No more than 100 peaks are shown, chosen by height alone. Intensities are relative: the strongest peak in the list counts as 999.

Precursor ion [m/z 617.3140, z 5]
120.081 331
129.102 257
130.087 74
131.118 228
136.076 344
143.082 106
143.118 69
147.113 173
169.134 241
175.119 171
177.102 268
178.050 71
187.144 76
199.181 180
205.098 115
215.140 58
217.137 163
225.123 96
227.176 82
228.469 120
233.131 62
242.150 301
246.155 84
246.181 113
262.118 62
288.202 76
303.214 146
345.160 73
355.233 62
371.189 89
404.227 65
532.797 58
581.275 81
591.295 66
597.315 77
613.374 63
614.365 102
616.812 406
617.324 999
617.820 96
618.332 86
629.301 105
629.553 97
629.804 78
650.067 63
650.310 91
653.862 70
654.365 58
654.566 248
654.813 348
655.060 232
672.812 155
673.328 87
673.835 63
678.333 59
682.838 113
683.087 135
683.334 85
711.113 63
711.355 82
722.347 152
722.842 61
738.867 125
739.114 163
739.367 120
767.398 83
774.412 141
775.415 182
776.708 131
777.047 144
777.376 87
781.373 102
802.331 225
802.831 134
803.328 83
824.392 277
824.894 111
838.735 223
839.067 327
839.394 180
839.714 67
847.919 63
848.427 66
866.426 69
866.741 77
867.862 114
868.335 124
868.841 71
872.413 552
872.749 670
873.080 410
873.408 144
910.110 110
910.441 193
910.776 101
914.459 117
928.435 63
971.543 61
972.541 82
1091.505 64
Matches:
1. LQLLTGEHRPEDEEELEKELYREAR, 99%
Mods: none | Chemical formula: C132H212N38O47 | Calculated monoisotopic mass: 3081.5367 Da | Error: -1.0 ppm | Explained intensity: 34% | Bond coverage: 12 of 24 | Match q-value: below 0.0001 | Species: Homo sapiens | Measured neutral mass: 3081.534 Da | Stretches of unproven order: L1-Q2, G6-E7, H8-E14, K18-E19, L20-E23
Peaks accounted for:
- 175.119: y1
- 246.155: y2
- 404.227: y6^2
- 532.797: y8^2
- 597.315: y9^2
- 653.862: y10^2
- 776.708: y18^3
- 838.735: y20^3
- 872.413: y21^3
- 910.110: y22^3
- 242.150: b2
- 355.233: b3
- 824.392: b14^2
- 225.123: b2-17
- 136.076: immonium Y
- 654.365: y10^2 iso1
- 777.047: y18^3 iso1
- 777.376: y18^3 iso2
- 824.894: b14^2 iso1
- 839.067: y20^3 iso1
- 839.394: y20^3 iso2
- 872.749: y21^3 iso1
- 873.080: y21^3 iso2
- 873.408: y21^3 iso3
- 910.441: y22^3 iso1
- 910.776: y22^3 iso2

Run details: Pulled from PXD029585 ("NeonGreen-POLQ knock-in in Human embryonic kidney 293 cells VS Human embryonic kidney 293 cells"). The specimen is from Homo sapiens. Conditions of this sample: strain: HEK-293T; material: nuclear extract; extract: mNeonGreen-Trap immunoprecipitation. Digestion enzyme: trypsin. Spectra were acquired by HCD fragmentation; the instrument was Orbitrap Exploris 480.